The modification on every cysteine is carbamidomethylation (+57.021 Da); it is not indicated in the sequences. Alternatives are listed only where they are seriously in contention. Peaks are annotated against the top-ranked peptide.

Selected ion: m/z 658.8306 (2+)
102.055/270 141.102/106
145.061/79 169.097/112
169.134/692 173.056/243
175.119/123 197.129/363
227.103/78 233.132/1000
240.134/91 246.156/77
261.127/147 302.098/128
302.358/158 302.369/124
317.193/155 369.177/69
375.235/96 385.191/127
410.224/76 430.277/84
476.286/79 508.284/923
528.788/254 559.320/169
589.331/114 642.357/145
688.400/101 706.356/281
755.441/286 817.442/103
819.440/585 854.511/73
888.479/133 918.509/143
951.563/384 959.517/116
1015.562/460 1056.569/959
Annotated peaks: 102.06 [immonium E], 145.06 [a2], 173.06 [b2], 175.12 [y1], 246.16 [y2], 302.10 [b3], 317.19 [y3], 410.22 [y7^2], 430.28 [y4], 476.29 [y9-64^2], 508.28 [y9^2], 559.32 [y5], 642.36 [y6-64], 706.36 [y6], 755.44 [y7-64], 819.44 [y7], 854.51 [y8-64], 918.51 [y8], 951.56 [y9-64], 1015.56 [y9]
Hits:
#1 DGEPVLM(+15.99)EIAAR: 99%
Molecular formula: C55H93N15O20S; Calculated monoisotopic mass: 1315.6442 Da; Matched intensity: 49%; Cleavages seen: 10 of 11; Neutral mass: 1315.647 Da; Order not fixed by the main ion series: D1-G2
Probably mixed in: M(+15.99)IPAAEVVDLSR/2 at m/z 658.85, with 261.13 [b2], 375.24 [y3], 589.33 [y5], 688.40 [y6], 817.44 [y7], 888.48 [y8], 959.52 [y9], 1056.57 [y10]

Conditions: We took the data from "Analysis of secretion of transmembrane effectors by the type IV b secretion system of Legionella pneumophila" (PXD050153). The sample material stems from Legionella pneumophila. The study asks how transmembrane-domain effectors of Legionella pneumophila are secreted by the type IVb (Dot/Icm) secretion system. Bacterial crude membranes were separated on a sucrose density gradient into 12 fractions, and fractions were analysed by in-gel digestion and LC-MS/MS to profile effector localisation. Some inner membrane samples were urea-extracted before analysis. Cleaved with trypsin. Spectra were acquired by HCD fragmentation; the instrument was Q Exactive.